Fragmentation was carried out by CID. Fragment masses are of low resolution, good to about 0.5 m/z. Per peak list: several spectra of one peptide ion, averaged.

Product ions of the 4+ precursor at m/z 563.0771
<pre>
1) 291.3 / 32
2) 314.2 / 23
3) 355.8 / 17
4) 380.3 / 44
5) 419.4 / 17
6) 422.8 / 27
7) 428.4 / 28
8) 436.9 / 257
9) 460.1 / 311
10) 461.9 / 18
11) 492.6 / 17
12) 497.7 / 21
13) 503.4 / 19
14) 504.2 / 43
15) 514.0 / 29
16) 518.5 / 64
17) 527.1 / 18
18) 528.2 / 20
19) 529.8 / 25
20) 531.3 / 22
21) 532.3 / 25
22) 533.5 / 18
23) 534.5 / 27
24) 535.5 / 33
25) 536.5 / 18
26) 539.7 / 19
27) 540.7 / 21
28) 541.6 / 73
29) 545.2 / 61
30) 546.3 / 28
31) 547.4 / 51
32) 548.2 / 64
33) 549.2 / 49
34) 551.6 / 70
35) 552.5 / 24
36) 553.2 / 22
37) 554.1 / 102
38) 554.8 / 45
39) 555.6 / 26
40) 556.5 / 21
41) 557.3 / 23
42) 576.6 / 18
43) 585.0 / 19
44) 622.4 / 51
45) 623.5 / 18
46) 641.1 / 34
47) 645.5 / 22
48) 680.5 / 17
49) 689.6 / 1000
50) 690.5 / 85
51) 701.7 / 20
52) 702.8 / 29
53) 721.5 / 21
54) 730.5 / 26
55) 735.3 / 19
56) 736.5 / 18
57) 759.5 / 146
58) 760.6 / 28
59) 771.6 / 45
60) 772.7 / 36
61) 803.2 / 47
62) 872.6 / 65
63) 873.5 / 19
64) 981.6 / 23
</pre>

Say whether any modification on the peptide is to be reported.
Modified: yes (an iTRAQ 4-plex tag on the N-terminus, an iTRAQ 4-plex tag on K16 and an iTRAQ 4-plex tag on K17).

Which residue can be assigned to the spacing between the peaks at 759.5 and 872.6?
The two peaks differ by 113.1; this matches leucine or isoleucine (L/I), residue mass 113.1.

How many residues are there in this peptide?
17 residues in total.

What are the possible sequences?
{"(itraq4)-AGTVTANIPQAIEEFK(itraq4)K(itraq4)": "99%"}

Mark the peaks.
291.3 (y1) | 436.9 (b8²⁺) | 460.1 (y9³⁺) | 641.1 (y8²⁺) | 645.5 (b6) | 689.6 (y9²⁺) | 759.5 (b7) | 760.6 (b7 isotope) | 803.2 (y11²⁺) | 872.6 (b8) | 873.5 (b8 isotope)